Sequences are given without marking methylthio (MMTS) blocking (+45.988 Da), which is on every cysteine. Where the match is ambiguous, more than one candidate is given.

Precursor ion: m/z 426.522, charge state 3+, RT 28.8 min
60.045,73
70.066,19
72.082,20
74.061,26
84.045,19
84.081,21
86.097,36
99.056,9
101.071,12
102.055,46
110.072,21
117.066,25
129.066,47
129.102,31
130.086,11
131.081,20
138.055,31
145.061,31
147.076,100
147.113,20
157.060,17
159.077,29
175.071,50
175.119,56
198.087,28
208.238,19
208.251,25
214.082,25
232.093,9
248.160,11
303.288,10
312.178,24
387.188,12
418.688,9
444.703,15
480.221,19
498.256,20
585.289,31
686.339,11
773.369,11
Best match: SSGSADSTSWHR (confidence 99%)
Modifications: none
Bonds covered: 10 of 11
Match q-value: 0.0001
Protein: Little elongation complex subunit 1 (Ice1, E9Q286)
Protein positions: 753-764
Species: Mus musculus
Order not shown by the fragments: none
Peak annotations: 60.045: a1 | 74.061: Imm-T | 110.072: Imm-H | 117.066: int(SG-CO) | 131.081: int(SA-CO) | 145.061: int(SG) | 147.076: a2 | 157.060: b2-H2O | 159.077: int(SA) | 175.071: b2 | 175.119: y1 | 214.082: b3-H2O | 232.093: b3 | 312.178: y2 | 387.188: y6²⁺ | 444.703: y7²⁺ | 480.221: y8²⁺ | 498.256: y3 | 585.289: y4 | 686.339: y5 | 773.369: y6

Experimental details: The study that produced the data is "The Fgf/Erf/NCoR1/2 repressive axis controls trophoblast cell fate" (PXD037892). Source organism: Mus musculus. Experimental condition: strain: TSGFP trophoblast stem cell line; material: trophoblast stem cells; genotype: Tbl1x-3xFlag overexpression; treatment: PD0325901; dose: 3 µM; extract: anti-FLAG co-immunoprecipitation of nuclear extract, on-bead digest; method: Q Exactive HF. The digesting enzyme was trypsin. Fragmentation was done with HCD.